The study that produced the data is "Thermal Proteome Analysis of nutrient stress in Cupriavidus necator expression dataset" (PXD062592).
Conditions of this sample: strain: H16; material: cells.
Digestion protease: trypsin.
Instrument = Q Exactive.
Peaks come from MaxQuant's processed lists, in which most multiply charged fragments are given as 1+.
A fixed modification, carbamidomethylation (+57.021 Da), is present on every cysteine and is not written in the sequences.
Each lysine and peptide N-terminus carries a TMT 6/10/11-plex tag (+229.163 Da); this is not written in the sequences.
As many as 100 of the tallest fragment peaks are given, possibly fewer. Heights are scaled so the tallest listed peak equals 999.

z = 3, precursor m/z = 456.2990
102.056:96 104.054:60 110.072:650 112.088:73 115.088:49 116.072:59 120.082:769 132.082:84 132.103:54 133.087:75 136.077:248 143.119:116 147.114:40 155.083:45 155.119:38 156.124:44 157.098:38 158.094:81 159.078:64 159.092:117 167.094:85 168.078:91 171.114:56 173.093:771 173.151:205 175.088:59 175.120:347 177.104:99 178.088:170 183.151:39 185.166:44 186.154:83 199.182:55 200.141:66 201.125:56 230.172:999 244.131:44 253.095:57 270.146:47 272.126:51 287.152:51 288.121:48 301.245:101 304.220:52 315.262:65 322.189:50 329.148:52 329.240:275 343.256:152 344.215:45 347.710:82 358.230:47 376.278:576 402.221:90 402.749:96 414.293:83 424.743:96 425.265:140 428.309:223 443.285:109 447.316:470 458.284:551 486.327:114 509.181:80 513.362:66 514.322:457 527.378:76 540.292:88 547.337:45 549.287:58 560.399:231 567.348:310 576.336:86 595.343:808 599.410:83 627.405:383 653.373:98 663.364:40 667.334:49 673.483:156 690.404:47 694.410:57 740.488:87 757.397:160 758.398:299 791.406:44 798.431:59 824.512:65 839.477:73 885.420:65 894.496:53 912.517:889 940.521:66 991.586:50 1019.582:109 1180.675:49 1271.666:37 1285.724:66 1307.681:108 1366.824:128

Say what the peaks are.
| m/z | ion |
|---|---|
| 110.072 | H immonium |
| 230.172 | tag ion |
| 315.262 | a1 |
| 343.256 | b1 |
| 347.710 | b4^2 |
| 376.278 | y1 |
| 447.316 | y2 |
| 458.284 | b2 |
| 560.399 | y3 |
| 567.348 | a3 |
| 595.343 | b3 |
| 673.483 | y4 |
| 694.410 | b4 |

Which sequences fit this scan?
LDHVLIAK 0.99

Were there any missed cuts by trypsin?
None present.